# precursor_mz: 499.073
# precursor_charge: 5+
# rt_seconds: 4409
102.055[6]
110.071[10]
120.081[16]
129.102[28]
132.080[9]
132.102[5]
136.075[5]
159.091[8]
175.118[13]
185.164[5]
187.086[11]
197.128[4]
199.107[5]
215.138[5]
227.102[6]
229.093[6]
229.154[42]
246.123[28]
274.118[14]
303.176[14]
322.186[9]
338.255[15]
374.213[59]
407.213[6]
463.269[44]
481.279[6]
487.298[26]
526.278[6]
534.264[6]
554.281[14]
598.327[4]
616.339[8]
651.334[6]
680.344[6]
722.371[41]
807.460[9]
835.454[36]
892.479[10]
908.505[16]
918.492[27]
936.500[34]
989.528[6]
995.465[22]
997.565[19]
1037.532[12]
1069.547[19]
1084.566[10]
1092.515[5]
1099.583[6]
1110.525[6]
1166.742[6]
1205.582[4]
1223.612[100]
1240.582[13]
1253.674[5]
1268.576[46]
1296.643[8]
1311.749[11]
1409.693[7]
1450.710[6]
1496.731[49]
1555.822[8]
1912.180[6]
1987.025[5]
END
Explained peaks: 175.118 = y1; 303.176 = y2; 374.213 = y3; 487.298 = y4; 616.339 = y5; 407.213 = b3; 554.281 = b4; 651.334 = b5; 722.371 = b6; 835.454 = b7; 936.500 = b8; 598.327 = y5-H2O; 918.492 = b8-H2O; 1987.025 = b17-H2O; 807.460 = a7; 908.505 = a8; 102.055 = E immonium; 110.071 = H immonium; 120.081 = F immonium
Peptide matches:
* [Acetyl]-AHRFPALTPEQKKELSEIAQR, probability 99%
Mods: acetylation on the N-terminus | Chemical formula: C110H179N33O33 | Share of listed intensity explained: 35% | Bonds covered: 11 of 20 | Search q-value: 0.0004 | Protein match: Fructose-bisphosphate aldolase B (Aldob, Q91Y97) | Position in protein: 2-22 | Taxon: Mus musculus | Stretches of unproven order: A1-R3, P9-S16

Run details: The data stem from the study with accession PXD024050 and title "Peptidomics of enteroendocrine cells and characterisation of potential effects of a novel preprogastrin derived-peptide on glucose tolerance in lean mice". The sample originates from Mus musculus. The peptides were measured without protease digestion. The instrument in this experiment was Q Exactive.